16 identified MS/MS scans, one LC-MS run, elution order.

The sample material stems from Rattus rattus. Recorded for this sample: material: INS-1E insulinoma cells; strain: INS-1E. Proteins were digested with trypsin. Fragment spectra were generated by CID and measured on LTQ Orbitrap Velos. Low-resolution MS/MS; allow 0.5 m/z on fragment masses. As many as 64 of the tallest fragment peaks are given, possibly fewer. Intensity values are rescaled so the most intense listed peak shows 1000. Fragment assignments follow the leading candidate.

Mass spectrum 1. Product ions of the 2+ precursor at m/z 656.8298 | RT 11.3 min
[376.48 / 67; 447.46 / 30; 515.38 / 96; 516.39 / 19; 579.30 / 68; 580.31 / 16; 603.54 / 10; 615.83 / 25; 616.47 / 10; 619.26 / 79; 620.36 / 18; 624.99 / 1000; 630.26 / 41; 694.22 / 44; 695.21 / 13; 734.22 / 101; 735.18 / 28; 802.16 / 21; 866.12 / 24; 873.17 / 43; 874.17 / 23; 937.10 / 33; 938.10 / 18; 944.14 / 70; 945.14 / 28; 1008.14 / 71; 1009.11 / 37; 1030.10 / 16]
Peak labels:
y5 579.30
y6 +D 694.22
y8 +GD 866.12
b4 619.26
b5 +D 734.22
y5 M+1 580.31
b4 M+1 620.36
y6 M+1 695.21
b5 M+1 735.18
Best hit: (+304.21)-AAGDDM(+15.99)GTVR (very likely, 90%)
Monoisotopic mass: 1311.6396 Da; Bonds covered: 3 of 9; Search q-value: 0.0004

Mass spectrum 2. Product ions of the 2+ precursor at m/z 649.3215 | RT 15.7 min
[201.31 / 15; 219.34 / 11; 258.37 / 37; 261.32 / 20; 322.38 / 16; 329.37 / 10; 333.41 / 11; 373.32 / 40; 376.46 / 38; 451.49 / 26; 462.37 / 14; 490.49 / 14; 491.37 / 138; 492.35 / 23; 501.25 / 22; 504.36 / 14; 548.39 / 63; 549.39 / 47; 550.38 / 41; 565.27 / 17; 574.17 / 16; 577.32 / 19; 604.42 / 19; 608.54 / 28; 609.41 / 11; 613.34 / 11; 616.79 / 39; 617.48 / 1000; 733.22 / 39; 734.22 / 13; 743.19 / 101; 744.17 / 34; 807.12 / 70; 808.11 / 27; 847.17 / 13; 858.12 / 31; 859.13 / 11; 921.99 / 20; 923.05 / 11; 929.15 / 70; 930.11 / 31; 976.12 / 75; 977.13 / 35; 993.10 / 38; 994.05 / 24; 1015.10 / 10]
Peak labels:
b1 +(+304.21)-A 376.46
b2 +D 491.37
b4 +LE 733.22
b2 M+1 492.35
b4 M+1 734.22
Best hit: (+304.21)-ADLENEM(+15.99)R (near certain, 99%)
Monoisotopic mass: 1296.6287 Da; Bonds covered: 3 of 7; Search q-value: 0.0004

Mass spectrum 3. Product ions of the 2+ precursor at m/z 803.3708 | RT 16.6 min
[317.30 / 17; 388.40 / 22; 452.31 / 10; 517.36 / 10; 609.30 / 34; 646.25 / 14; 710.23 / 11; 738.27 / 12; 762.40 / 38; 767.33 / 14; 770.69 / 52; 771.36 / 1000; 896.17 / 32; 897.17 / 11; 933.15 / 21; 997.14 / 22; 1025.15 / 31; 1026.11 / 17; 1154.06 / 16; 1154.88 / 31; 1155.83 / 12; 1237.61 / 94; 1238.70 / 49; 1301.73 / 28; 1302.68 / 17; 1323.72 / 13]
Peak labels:
y5 609.30
y8 +SAE 896.17
y9 +E 1025.15
b3 +(+304.21)-M(+15.99)EE 710.23
b6 +SAE 997.14
y8 M+1 897.17
y9 M+1 1026.11
Best hit: (+304.21)-M(+15.99)EESAEYEAAR (very likely, 90%)
Monoisotopic mass: 1604.7295 Da; Bonds covered: 3 of 10; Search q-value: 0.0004

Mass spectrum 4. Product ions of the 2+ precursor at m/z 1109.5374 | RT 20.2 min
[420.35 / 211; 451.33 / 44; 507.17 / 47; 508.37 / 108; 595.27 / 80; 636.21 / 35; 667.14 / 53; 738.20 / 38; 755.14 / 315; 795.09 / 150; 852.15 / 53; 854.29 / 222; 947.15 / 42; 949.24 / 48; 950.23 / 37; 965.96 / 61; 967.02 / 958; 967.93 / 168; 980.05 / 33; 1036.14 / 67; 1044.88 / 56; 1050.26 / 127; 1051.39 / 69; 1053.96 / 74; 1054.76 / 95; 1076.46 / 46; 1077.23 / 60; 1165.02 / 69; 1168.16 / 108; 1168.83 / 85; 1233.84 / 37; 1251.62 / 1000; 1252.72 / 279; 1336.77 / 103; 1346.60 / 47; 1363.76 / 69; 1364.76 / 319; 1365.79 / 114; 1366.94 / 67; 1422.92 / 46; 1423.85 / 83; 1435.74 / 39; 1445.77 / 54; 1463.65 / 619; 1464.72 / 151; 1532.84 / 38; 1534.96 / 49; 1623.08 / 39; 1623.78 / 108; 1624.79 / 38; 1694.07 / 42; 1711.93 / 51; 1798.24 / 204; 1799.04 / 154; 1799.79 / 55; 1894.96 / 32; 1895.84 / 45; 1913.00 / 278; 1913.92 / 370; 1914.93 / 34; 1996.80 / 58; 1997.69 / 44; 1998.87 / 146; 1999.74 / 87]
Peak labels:
y1 +K(+304.21) 451.33
y2 +G 508.37
y3 +S 595.27
y4 +C(+57.02) 755.14
y5 +V 854.29
y10 1251.62
y12 +GD 1423.85
y14 +C(+57.02)Q 1711.93
b1 +(+304.21)-D 420.35
b2 +S 507.17
b3 +C(+57.02) 667.14
b4 +Q 795.09
b11 1364.76
b12 +V 1463.65
b13 +C(+57.02) 1623.78
b6-H2O 949.24
b11-H2O 1346.60
b12-H2O 1445.77
a12 1435.74
y10 M+1 1252.72
b11 M+1 1365.79
b12 M+1 1464.72
b13 M+1 1624.79
Best hit: (+304.21)-DSC(+57.02)QGDSGGPVVC(+57.02)SGK(+304.21) (near certain, 99%)
Monoisotopic mass: 2217.0615 Da; Bonds covered: 10 of 15; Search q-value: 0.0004

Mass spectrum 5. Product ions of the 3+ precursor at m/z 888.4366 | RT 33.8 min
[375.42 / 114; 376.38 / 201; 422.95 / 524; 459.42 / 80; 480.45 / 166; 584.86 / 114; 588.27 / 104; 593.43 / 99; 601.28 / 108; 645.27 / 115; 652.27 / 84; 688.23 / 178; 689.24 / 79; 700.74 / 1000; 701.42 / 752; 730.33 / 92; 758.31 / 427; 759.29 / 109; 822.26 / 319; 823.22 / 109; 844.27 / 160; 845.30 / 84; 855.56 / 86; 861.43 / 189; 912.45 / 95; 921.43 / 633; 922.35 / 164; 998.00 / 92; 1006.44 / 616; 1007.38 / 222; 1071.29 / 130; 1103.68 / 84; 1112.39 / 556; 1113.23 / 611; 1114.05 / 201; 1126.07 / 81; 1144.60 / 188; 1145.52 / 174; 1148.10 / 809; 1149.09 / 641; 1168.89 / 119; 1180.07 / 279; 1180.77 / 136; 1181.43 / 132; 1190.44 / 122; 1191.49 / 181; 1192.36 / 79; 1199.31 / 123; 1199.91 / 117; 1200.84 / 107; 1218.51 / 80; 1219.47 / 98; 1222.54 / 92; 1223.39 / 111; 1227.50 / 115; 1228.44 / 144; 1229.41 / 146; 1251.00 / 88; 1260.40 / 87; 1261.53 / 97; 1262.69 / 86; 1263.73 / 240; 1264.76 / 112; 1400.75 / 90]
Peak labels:
y5 601.28
y6 +S 688.23
y7 +R 844.27
y7++ 422.95
y10++ +PED 593.43
y12 +SQ 1400.75
y12++ 700.74
y13++ +D 758.31
y16++ +PTQ 921.43
y18++ +GI 1006.44
y20++ +M(+15.99)E 1144.60
b3 +(+304.21)-AM(+15.99)E 652.27
b5 or y14++ 822.26
y6 M+1 689.24
y7 M+1 845.30
Best hit: (+304.21)-AM(+15.99)EGIPTQDSQPEDRSPELSR (near certain, 99%)
Monoisotopic mass: 2662.2811 Da; Bonds covered: 9 of 20; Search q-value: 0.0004

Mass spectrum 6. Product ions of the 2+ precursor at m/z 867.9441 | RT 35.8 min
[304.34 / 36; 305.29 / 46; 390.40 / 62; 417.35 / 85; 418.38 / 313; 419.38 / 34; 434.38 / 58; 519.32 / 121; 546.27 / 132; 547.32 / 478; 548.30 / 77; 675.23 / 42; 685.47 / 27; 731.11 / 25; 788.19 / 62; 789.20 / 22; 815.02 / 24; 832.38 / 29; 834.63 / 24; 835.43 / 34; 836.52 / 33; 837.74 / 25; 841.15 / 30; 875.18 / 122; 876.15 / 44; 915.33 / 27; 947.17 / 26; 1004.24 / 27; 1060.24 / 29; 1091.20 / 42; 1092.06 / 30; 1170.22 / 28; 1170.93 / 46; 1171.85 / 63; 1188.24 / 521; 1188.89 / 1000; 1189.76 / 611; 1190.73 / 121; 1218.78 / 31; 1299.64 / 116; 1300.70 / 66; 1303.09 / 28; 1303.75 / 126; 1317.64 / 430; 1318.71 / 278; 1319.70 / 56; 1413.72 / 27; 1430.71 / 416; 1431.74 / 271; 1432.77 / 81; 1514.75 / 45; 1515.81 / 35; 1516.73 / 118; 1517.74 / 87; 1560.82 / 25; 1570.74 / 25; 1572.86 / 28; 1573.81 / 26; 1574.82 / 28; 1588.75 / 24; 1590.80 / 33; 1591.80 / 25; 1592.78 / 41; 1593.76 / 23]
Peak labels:
y3 +NQR 417.35
y4 +E 546.27
y5 +E 675.23
y7 +SL 875.18
y10 +PSE 1188.89
y11 +E 1317.64
b1 +(+304.21)-L 418.38
b2 +E 547.32
b11 1560.82
y11-H2O 1299.64
a1 390.40
a2 519.32
a5 832.38
b1 M+1 419.38
b2 M+1 548.30
y7 M+1 876.15
Best hit: (+304.21)-LEPSESLEENQR (near certain, 99%)
Monoisotopic mass: 1733.8739 Da; Bonds covered: 7 of 11; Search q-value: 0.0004

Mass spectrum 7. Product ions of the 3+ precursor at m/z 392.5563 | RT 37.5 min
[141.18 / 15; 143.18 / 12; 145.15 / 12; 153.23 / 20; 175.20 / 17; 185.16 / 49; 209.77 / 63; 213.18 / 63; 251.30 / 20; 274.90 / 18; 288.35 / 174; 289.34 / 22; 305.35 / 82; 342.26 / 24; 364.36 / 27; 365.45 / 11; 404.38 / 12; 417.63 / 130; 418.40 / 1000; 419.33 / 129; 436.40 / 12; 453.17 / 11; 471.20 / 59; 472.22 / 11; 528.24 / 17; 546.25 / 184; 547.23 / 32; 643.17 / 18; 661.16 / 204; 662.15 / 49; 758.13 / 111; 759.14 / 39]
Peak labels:
y2 +LR 288.35
y4 +EE 546.25
y5 +D 661.16
y6 +P 758.13
b1 +(+304.21)-I 418.40
b1 M+1 419.33
y4 M+1 547.23
y5 M+1 662.15
y6 M+1 759.14
Best hit: (+304.21)-IPDEELR (near certain, 99%)
Monoisotopic mass: 1174.6501 Da; Bonds covered: 4 of 6; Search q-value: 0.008

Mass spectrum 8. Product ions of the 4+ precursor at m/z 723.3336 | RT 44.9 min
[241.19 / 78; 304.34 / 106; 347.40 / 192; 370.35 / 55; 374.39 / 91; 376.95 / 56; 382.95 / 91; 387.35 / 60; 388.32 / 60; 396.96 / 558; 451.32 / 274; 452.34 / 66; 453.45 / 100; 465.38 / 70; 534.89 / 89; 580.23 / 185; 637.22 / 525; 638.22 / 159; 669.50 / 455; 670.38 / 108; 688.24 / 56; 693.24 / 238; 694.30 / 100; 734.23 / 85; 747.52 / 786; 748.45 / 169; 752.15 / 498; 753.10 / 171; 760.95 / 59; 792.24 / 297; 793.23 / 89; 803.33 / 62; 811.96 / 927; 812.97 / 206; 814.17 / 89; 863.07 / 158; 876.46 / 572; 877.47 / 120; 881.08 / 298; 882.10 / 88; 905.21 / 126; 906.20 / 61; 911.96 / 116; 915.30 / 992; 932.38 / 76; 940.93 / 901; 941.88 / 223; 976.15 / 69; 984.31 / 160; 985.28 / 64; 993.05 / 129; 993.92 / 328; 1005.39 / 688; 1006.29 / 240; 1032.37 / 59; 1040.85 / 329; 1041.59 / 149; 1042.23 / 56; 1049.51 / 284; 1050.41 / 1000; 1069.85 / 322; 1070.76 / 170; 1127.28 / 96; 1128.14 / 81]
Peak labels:
y3 +M(+15.99)RE 451.32
y4 +E 580.23
y5 +G 637.22
y6 +D 752.15
y7 +E 881.08
y15++ 911.96
b1 +(+304.21)-C(+57.02) 465.38
b3 +NN 693.24
b4 +V 792.24
b5 +L 905.21
b6++ +Y 534.89
b8++ +IR 669.50
b10++ +GV 747.52
b11++ +E 811.96
b12++ +E 876.46
b13++ +E 940.93
b14++ +E 1005.39
b15++ +E 1069.85
b16++ +D 1127.28
b20+++ 915.30
y6-H2O 734.23
y17++ or b6-H2O 1050.41
y3 M+1 452.34
y5 M+1 638.22
b3 M+1 694.30
y6 M+1 753.10
b4 M+1 793.23
y7 M+1 882.10
b5 M+1 906.20
Best hit: (+304.21)-C(+57.02)NNVLYIRGVEEEEEDGEM(+15.99)RE (near certain, 99%)
Monoisotopic mass: 2889.3064 Da; Bonds covered: 16 of 20; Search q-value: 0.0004

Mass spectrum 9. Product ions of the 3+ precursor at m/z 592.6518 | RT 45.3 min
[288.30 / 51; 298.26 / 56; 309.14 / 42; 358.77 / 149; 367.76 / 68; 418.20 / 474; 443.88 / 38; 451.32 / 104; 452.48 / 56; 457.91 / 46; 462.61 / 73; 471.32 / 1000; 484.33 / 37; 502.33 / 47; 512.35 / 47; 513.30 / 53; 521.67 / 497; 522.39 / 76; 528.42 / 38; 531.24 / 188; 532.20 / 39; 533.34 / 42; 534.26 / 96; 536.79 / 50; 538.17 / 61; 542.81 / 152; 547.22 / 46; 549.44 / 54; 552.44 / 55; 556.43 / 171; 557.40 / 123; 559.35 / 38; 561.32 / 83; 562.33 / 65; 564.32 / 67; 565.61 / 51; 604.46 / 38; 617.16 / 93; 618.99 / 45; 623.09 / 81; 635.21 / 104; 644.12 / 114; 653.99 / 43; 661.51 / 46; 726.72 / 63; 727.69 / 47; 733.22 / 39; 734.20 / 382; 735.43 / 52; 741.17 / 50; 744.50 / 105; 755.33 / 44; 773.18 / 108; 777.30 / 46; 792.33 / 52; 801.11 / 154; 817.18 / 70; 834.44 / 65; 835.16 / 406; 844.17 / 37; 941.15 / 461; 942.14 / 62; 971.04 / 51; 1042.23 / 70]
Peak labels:
y4 531.24
y5 +L 644.12
y6 +E 773.18
y7 +A 844.17
y8 +P 941.15
y8++ 471.32
y9 +T 1042.23
y9++ 521.67
b2 +(+304.21)-ND 534.26
b3 +T 635.21
b4 +V 734.20
b5 +T 835.16
b5++ 418.20
b9++ 623.09
b11++ +NE 744.50
b12++ +L 801.11
b3-H2O 617.16
y4 M+1 532.20
y8 M+1 942.14
Best hit: (+304.21)-NDTVTPAELNELR (near certain, 99%)
Monoisotopic mass: 1774.9368 Da; Bonds covered: 10 of 12; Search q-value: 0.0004

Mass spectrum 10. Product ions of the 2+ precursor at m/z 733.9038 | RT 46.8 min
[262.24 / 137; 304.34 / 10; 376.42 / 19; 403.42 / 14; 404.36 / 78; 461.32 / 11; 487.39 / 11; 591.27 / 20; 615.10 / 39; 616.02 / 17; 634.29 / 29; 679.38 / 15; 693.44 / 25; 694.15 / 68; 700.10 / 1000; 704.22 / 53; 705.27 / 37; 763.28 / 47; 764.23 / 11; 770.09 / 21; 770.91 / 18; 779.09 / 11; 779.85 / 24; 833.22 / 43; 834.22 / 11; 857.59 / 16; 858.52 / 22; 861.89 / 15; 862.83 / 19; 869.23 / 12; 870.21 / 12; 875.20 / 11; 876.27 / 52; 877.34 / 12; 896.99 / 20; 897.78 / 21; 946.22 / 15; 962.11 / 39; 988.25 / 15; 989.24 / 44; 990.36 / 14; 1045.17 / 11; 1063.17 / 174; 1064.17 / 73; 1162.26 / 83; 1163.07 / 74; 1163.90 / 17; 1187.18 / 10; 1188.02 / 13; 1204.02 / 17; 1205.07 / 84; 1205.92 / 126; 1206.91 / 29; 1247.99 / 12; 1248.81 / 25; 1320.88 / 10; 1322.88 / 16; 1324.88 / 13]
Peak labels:
y2 +SR 262.24
y6 704.22
y7 +E 833.22
y9 +TE 1063.17
b1 +(+304.21)-V 404.36
b3 +TE 634.29
b4 +E 763.28
b5 +L 876.27
b6 +L 989.24
b5-H2O 858.52
b4 M+1 764.23
y7 M+1 834.22
b5 M+1 877.34
b6 M+1 990.36
y9 M+1 1064.17
Best hit: (+304.21)-VTEELLTDSR (near certain, 99%)
Monoisotopic mass: 1465.7931 Da; Bonds covered: 6 of 9; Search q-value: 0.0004

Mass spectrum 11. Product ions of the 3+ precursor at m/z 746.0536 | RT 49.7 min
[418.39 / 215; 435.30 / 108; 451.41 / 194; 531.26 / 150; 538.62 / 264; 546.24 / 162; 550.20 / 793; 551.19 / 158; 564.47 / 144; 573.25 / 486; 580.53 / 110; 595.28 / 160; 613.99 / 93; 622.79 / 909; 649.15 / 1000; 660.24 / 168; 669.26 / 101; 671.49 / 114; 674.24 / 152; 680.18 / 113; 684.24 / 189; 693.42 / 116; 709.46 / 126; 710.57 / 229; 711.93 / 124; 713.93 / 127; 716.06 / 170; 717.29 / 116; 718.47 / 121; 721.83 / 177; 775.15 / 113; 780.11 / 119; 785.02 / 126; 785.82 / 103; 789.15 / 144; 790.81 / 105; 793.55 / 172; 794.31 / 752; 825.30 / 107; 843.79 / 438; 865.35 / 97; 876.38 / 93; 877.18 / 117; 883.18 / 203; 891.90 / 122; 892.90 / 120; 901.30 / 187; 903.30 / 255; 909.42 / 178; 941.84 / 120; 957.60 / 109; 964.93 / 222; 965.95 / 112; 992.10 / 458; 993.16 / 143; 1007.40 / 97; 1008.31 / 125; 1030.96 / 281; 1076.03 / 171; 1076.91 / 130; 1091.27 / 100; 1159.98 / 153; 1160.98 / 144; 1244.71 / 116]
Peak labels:
y3 +IM(+15.99)R 435.30
y4 +D 550.20
y5 +V 649.15
y7 +EV 877.18
y8 +D 992.10
y9 +V 1091.27
b3 +(+304.21)-LQQ 674.24
b5 +TQ 903.30
b7++ +NQ 573.25
b8 +V 1244.71
b8++ 622.79
b9++ +D 680.18
b11++ +EV 794.31
b12++ +V 843.79
b2 or y9++ 546.24
y4 M+1 551.19
y8 M+1 993.16
Best hit: (+304.21)-LQQTQNQVDEVVDIM(+15.99)R (near certain, 99%)
Monoisotopic mass: 2235.1472 Da; Bonds covered: 8 of 15; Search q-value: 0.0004

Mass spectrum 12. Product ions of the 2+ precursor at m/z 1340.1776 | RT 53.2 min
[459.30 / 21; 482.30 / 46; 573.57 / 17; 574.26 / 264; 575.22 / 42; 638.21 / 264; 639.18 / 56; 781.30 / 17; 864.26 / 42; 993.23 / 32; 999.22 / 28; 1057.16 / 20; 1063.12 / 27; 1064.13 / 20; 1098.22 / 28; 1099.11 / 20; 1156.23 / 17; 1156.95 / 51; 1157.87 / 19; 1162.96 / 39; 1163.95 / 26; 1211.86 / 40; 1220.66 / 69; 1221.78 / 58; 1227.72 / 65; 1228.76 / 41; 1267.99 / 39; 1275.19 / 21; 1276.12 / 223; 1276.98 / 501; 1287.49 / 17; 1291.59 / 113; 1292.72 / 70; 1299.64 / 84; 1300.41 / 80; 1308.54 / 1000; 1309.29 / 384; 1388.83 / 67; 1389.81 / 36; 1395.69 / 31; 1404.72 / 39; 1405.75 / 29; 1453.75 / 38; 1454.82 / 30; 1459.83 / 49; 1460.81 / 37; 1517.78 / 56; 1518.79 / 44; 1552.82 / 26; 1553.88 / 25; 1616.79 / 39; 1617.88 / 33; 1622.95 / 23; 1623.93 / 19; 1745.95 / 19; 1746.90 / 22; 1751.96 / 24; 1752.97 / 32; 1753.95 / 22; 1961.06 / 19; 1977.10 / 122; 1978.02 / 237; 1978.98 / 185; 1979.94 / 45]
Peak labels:
y4 482.30
y10 1220.66
y11 +A 1291.59
y12 +L 1404.72
y13 +L 1517.78
y14 +V 1616.79
y15 +E 1745.95
b3 +(+304.21)-AM(+15.99)D 638.21
b10 1388.83
b11 +A 1459.83
b12 +Y 1622.95
b13 +E 1751.96
b3 M+1 639.18
y10 M+1 1221.78
y11 M+1 1292.72
b10 M+1 1389.81
y12 M+1 1405.75
b11 M+1 1460.81
y13 M+1 1518.79
y14 M+1 1617.88
b12 M+1 1623.93
y15 M+1 1746.90
b13 M+1 1752.97
Best hit: (+304.21)-AM(+15.99)DPQAEVLLAYEM(+15.99)NGQPLPR (very likely, 90%)
Monoisotopic mass: 2678.3351 Da; Bonds covered: 10 of 20; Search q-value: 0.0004

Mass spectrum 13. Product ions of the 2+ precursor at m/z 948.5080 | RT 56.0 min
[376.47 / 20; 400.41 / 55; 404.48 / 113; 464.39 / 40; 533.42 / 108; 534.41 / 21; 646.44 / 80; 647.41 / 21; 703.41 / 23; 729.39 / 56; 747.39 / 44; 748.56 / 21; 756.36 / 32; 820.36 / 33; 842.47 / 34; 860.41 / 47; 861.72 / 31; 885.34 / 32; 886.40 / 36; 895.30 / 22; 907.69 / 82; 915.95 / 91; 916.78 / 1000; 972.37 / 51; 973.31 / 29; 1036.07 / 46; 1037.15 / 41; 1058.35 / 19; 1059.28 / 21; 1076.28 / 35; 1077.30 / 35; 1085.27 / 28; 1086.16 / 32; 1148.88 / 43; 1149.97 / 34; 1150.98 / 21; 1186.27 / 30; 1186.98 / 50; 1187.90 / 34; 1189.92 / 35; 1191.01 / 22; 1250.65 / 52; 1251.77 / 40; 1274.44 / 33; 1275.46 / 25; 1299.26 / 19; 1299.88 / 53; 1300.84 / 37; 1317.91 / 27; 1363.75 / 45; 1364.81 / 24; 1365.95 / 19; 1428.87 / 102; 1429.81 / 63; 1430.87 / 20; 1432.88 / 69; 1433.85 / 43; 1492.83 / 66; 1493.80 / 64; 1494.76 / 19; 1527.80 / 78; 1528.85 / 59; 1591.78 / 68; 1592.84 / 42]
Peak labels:
y4 464.39
y7 +LQD 820.36
y11 1250.65
y12 +L 1363.75
y13 +E 1492.83
b1 +(+304.21)-V 404.48
b2 +E 533.42
b3 +L 646.44
b9 1317.91
b10 +D 1432.88
b9-H2O 1299.88
a1 376.47
b2 M+1 534.41
b3 M+1 647.41
y11 M+1 1251.77
y12 M+1 1364.81
b10 M+1 1433.85
y13 M+1 1493.80
Best hit: (+304.21)-VELTLSELQDM(+15.99)AAR (near certain, 99%)
Monoisotopic mass: 1894.9977 Da; Bonds covered: 6 of 13; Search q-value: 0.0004

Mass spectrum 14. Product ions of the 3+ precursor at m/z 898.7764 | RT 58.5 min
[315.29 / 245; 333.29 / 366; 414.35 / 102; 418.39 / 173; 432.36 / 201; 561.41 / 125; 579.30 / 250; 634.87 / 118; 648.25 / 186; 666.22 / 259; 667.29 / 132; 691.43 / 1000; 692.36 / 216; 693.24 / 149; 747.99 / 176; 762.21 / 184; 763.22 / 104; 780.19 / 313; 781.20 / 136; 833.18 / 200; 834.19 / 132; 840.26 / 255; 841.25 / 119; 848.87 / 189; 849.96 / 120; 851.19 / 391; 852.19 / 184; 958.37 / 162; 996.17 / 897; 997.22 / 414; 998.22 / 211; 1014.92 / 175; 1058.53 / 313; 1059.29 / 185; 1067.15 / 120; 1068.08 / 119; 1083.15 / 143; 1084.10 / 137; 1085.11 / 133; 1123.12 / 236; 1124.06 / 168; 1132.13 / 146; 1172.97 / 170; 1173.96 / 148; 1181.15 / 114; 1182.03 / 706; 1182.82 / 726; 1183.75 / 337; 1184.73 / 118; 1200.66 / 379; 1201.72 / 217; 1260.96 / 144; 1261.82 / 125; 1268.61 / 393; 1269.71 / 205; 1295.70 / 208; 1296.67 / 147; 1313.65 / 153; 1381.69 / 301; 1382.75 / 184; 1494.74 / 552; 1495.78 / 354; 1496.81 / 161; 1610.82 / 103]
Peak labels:
y3 +GTR 333.29
y4 +V 432.36
y5 +F 579.30
y6 +S 666.22
y7 +N 780.19
y8 +A 851.19
y11 +DSM(+15.99) 1200.66
y12 +I 1313.65
b1 +(+304.21)-L 418.39
b4 +C(+57.02)DF 840.26
b9 1268.61
b10 +L 1381.69
b10++ 691.43
b11 +I 1494.74
b11++ 747.99
b13++ +DS 848.87
b15++ +M(+15.99)A 958.37
b16++ +N 1014.92
b17++ +S 1058.53
b18++ +F 1132.13
b19++ +V 1182.03
b21++ +GT 1260.96
y7-H2O 762.21
b18-H2O++ 1123.12
y6-H2O or y12-H2O++ 648.25
y6 M+1 667.29
y7-H2O M+1 763.22
y7 M+1 781.20
b4 M+1 841.25
y8 M+1 852.19
y11 M+1 1201.72
b9 M+1 1269.71
b10 M+1 1382.75
b11 M+1 1495.78
Best hit: (+304.21)-LC(+57.02)DFGVSGQLIDSM(+15.99)ANSFVGTR (near certain, 99%)
Monoisotopic mass: 2693.3096 Da; Bonds covered: 13 of 21; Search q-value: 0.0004

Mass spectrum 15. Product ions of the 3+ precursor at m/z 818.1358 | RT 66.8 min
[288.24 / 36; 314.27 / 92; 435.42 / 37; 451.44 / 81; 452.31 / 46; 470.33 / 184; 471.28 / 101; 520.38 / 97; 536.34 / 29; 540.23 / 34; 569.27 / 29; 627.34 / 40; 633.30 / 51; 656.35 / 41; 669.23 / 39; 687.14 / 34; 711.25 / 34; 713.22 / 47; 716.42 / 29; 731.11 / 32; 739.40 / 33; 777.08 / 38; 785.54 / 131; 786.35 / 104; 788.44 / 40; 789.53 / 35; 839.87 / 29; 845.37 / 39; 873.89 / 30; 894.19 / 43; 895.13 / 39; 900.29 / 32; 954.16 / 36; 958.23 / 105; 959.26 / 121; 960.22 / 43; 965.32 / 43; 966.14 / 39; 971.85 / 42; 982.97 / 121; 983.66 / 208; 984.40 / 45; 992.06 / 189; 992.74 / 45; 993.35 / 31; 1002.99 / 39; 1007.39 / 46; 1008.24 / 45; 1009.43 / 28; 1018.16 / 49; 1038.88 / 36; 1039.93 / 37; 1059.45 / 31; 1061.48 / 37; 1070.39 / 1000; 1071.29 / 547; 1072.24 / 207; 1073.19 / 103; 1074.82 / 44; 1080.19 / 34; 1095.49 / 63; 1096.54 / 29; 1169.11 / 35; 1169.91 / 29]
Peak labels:
y3 +PTP 314.27
y4 +R 470.33
y5 +V 569.27
y6 +S 656.35
y7 +G 713.22
y19++ 1018.16
b4 788.44
b5 +G 845.37
b6 +L 958.23
b16++ 992.06
b17++ +R 1070.39
b19++ +PT 1169.11
b16-H2O++ 982.97
Best hit: (+304.21)-LQELGLLPLLTDEGSVRPTP (near certain, 99%)
Monoisotopic mass: 2451.3891 Da; Bonds covered: 10 of 19; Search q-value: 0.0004

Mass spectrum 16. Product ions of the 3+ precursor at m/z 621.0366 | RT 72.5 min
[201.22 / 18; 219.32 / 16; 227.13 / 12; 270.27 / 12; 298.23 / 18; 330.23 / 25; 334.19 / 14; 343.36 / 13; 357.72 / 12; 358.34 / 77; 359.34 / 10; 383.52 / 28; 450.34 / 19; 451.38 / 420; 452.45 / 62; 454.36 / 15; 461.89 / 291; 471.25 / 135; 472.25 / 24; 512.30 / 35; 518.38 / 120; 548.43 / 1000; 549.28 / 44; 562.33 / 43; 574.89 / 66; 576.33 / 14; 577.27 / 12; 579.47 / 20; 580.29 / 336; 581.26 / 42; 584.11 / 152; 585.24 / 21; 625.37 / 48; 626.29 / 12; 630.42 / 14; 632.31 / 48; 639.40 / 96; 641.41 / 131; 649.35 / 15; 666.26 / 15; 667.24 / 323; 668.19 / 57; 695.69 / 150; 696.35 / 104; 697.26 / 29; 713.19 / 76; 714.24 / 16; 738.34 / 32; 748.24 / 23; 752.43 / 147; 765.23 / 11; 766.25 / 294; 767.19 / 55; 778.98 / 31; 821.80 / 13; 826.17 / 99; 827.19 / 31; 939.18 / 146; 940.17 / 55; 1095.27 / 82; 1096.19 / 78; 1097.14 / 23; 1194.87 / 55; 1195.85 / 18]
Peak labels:
y1 +K(+304.21) 451.38
y2 +E 580.29
y3 +S 667.24
y4 +V 766.25
y6++ +LR 518.38
y7++ +L 574.89
y8++ +E 639.40
y9++ +L 695.69
y10++ +L 752.43
b4 471.25
b5 +L 584.11
b6 +E 713.19
b7 +L 826.17
b8 +L 939.18
b9 +R 1095.27
b9++ 548.43
b11++ +VS 641.41
y2-H2O 562.33
y4-H2O 748.24
b11-H2O++ 632.31
y1 M+1 452.45
b4 M+1 472.25
y2 M+1 581.26
b5 M+1 585.24
y3 M+1 668.19
b6 M+1 714.24
y4 M+1 767.19
b7 M+1 827.19
b8 M+1 940.17
Best hit: (+42.01)-SDILLELLRVSEK(+304.21) (near certain, 99%)
Monoisotopic mass: 1860.0875 Da; Bonds covered: 10 of 12; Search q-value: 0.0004